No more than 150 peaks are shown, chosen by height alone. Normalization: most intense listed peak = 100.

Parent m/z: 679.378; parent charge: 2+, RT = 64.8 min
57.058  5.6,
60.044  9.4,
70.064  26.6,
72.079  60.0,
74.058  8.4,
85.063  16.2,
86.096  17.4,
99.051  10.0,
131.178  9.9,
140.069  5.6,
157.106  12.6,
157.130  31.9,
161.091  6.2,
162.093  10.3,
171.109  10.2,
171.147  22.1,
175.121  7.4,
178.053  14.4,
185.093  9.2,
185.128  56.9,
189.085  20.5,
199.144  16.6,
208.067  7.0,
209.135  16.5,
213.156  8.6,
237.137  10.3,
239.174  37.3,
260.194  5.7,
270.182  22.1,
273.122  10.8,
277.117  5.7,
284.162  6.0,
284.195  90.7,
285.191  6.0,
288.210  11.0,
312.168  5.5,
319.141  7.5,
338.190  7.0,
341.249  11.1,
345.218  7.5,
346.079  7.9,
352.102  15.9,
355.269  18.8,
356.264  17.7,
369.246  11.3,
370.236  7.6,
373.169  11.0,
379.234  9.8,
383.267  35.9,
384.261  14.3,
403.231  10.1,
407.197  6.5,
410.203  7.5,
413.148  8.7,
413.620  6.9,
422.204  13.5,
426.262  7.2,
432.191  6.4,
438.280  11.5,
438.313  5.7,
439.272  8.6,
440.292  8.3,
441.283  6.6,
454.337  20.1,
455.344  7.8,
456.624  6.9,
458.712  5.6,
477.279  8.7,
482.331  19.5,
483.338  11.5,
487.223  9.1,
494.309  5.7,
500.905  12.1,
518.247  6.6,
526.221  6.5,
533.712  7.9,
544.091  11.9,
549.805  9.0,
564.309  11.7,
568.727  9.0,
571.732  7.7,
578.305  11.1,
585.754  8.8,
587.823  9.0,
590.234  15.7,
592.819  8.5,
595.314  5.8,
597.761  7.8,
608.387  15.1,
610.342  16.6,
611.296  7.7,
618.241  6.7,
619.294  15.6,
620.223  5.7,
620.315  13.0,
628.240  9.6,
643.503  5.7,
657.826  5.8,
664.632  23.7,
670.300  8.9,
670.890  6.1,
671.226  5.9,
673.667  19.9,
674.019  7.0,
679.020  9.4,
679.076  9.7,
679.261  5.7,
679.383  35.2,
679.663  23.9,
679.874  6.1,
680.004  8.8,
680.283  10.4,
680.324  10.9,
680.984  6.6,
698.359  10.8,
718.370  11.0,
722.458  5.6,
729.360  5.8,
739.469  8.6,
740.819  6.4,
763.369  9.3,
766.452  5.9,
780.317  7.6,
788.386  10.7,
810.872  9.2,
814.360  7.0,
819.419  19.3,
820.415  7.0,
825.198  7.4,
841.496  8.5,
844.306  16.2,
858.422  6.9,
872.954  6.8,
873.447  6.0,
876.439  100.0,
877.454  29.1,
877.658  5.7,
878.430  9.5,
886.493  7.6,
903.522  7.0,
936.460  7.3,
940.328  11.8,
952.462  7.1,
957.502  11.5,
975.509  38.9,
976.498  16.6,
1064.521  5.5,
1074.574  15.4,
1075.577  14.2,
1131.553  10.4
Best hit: no confident match
Precursor neutral mass: 1356.741 Da

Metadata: This one is from Morus alba. Sample details: material: suspension culture cells; extract: total protein, phenol extraction, tryptic digest. Proteolysis: trypsin. Instrument: 6550 iFunnel Q-TOF LC/MS; fragmentation: CID.